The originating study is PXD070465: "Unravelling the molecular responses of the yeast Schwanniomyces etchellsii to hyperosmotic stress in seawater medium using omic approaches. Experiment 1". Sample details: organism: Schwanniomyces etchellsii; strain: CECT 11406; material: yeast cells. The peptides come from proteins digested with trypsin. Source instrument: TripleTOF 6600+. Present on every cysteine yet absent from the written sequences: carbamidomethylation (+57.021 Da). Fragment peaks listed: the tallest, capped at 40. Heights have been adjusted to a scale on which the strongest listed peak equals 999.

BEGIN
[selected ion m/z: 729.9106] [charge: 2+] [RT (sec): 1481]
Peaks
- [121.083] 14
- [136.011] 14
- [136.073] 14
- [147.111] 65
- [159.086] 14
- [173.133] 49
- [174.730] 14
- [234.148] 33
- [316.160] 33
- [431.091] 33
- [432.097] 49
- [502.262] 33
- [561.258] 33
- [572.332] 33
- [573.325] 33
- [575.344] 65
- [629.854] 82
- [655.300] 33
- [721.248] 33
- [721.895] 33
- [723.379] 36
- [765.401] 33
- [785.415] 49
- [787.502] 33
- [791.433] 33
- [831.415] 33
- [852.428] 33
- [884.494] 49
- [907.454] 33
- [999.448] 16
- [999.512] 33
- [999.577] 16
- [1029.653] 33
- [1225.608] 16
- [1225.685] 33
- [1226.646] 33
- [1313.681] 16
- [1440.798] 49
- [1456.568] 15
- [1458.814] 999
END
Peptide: SLDNNKLVDLLSK
How sure: 0.99
Precursor mass error: -1.6 ppm; Intensity explained: 66%; Bond coverage: 8 of 12; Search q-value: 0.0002
Peak assignments:
147.111	y1
234.148	y2
572.332	y10^2+
575.344	y5
629.854	y11^2+
655.300	b6-17
785.415	b7
787.502	y7
884.494	b8
999.512	b9
1225.685	b11
1458.814	prec